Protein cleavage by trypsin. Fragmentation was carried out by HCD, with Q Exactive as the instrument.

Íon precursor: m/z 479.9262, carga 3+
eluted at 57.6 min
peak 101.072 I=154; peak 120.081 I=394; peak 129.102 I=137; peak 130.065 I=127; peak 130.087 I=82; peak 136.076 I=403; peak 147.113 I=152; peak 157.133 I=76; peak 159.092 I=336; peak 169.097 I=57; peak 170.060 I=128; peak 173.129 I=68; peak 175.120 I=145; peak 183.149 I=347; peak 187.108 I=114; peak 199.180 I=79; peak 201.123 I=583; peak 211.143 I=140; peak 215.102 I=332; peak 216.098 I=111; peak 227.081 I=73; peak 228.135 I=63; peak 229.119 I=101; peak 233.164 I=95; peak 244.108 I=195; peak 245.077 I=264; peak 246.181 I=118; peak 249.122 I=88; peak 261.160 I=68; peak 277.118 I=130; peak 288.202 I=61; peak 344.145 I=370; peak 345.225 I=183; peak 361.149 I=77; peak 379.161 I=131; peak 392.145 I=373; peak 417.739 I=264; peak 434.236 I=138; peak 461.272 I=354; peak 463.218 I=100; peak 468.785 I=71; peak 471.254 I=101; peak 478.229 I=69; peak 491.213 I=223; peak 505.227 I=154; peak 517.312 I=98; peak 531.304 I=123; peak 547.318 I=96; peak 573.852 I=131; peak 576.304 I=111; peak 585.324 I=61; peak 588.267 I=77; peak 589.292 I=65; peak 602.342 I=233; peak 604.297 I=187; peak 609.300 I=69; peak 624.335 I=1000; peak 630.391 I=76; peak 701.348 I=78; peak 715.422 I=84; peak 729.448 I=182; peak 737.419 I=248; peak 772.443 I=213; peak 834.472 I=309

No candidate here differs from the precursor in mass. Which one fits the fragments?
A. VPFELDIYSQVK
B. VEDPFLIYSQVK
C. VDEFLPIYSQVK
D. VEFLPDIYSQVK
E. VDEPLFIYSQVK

C - VDEFLPIYSQVK. b and y ion matches: 6 for A, 9 for B, 12 for C, 7 for D and 8 for E.

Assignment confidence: 0.99
Labelled peaks:
147.113  y1 +K
246.181  y2 +V
461.272  y4 +SQ
624.335  y5 +Y
737.419  y6 +I
834.472  y7 +P
417.739  y7++
215.102  b2 +VD
344.145  b3 +E
491.213  b4 +F
604.297  b5 +L
701.348  b6 +P
129.102  y1-H2O
130.087  y1-NH3
187.108  a2
463.218  a4
576.304  a5
183.149  LP-CO internal
211.143  LP internal
216.098  SQ internal
228.135  QV internal
233.164  FL-CO internal
245.077  DE internal
249.122  EF-CO internal
261.160  FL internal
277.118  EF internal
361.149  YSQ-H2O internal
379.161  YSQ internal
392.145  DEF internal
478.229  YSQV internal
505.227  DEFL internal
101.072  Q immonium
120.081  F immonium
136.076  Y immonium